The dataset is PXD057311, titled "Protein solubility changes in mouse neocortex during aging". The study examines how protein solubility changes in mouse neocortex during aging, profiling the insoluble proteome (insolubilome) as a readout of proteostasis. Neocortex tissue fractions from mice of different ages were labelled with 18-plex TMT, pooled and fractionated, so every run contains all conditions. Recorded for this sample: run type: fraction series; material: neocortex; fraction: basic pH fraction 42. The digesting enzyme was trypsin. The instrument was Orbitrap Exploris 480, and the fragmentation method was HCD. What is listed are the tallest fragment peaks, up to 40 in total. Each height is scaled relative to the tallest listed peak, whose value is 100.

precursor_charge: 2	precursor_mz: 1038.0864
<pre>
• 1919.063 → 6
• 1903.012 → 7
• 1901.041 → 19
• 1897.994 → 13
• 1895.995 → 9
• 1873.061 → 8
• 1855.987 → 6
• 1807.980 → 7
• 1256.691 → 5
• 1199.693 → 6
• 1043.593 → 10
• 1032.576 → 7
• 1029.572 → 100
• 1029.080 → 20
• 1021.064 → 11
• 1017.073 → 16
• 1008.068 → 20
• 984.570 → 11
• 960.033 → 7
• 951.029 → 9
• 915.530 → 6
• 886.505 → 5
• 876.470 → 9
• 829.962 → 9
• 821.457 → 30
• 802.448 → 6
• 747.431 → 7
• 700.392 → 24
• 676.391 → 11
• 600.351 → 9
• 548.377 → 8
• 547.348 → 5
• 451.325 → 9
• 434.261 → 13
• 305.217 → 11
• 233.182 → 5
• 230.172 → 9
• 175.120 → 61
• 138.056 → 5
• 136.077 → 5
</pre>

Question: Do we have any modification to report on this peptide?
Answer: Reportable modification: yes; a TMTpro tag on the N-terminus.

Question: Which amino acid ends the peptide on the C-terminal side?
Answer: R, arginine.

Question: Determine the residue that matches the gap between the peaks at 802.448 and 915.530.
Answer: The gap equals 113.082 and corresponds to leucine or isoleucine (L/I), which has a residue mass of 113.084.

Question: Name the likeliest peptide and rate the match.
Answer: [TMTpro]-ELEAERQIVASQLER, probability 0.99

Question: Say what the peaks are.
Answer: y_1+ at 175.12; cleaved tag at 305.22; b_1+ at 434.26; b_2+ at 547.35; y_10++ at 600.35; b_3+ at 676.39; y_12++ at 700.39; b_4+ at 747.43; y_7+ at 802.45; y_14++ at 821.46; b_12++ at 829.96; b_5+ at 876.47; b_13++ at 886.51; y_8+ at 915.53; b_14++ at 951.03; precursor-H2O++ at 1029.08; precursor-NH3++ at 1029.57; b_6+ at 1032.58; y_9+ at 1043.59; y_10+ at 1199.69; b_8-NH3+ at 1256.69; a_14+ at 1873.06; b_14+ at 1901.04

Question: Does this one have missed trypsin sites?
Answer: Number missed: 1, directly after R6.

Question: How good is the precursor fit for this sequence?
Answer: Calc. m/z 1038.0744, error +11.5 ppm.

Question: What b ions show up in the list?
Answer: b1, b2, b3, b4, b5, b6, b12, b13 and b14.